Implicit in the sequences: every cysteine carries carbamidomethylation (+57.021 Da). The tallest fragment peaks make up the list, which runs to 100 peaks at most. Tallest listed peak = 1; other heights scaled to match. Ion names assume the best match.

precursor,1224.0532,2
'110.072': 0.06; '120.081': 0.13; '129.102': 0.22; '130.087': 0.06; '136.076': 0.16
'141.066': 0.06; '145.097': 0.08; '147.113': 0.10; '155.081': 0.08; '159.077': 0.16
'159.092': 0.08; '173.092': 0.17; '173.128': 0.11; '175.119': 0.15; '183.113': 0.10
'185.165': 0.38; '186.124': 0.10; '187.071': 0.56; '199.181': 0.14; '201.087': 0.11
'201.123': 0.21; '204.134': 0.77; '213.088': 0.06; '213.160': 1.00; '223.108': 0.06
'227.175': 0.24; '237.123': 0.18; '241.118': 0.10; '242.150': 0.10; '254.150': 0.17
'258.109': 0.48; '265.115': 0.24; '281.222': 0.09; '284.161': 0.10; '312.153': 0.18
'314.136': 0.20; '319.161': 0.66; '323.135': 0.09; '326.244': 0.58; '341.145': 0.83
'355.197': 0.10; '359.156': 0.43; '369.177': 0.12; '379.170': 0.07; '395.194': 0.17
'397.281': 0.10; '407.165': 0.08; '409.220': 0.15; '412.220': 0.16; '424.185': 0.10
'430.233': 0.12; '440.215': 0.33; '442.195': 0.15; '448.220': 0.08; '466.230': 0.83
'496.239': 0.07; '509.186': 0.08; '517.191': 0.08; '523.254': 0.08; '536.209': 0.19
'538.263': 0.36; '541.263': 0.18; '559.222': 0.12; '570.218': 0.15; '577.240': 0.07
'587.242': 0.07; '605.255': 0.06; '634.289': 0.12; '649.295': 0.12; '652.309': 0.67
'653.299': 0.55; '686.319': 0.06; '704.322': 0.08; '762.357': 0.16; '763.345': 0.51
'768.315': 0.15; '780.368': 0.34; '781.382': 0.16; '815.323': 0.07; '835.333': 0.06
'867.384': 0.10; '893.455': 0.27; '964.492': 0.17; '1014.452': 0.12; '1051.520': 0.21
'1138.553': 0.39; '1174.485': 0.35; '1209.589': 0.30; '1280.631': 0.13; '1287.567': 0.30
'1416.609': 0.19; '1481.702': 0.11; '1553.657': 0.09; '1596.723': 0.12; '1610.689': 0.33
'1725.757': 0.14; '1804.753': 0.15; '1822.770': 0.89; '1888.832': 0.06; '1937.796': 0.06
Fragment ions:
- y1, 147.11
- y2, 204.13
- y3, 319.16
- y4, 466.23
- y5, 652.31
- y6, 780.37
- y7, 893.46
- y8, 964.49
- y9, 1051.52
- y10, 1138.55
- y11, 1209.59
- y12, 1280.63
- y14, 1481.70
- y15, 1596.72
- y16, 1725.76
- y17, 1888.83
- b2, 187.07
- b3, 258.11
- b4, 359.16
- y1-H2O, 129.10
- y1-NH3, 130.09
- y2-H2O, 186.12
- y4-H2O, 448.22
- y6-H2O, 762.36
- y6-NH3, 763.35
- b4-H2O, 341.15
- b5-H2O, 440.22
- b6-H2O, 541.26
- b7-H2O, 704.32
- a2, 159.08
- internal AT-CO, 145.10
- internal AT-H2O, 155.08
- internal AT, 173.09
- internal TV-CO, 173.13
- internal TV-H2O, 183.11
- internal EA, 201.09
- internal TV, 201.12
- internal IQ, 242.15
- internal TYED, 509.19
- internal QWFD, 577.24
- imm(F), 120.08
- imm(Y), 136.08
- imm(W), 159.09
Possible sequences:
1. GEATVTYEDSNAASSAIQWFDGK | 0.99
Elemental formula: C106H155N27O40; Monoisotopic mass: 2446.0925 Da; Precursor error: -0.3 ppm; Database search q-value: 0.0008; Stretches of unproven order: G1-E2, V5-T6, S10-N11

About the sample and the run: Species in the dataset: Spodoptera frugiperda and Trichoplusia ni. Experimental condition: strain: Sf21; material: cells; extract: tryptic peptides, high pH reversed-phase prefractionated; method: MaxQuant Andromeda peak list, HCD FTMS. Proteins were subjected to digestion with trypsin. Where isotope peaks gave a fragment's charge, it was converted to its singly charged m/z.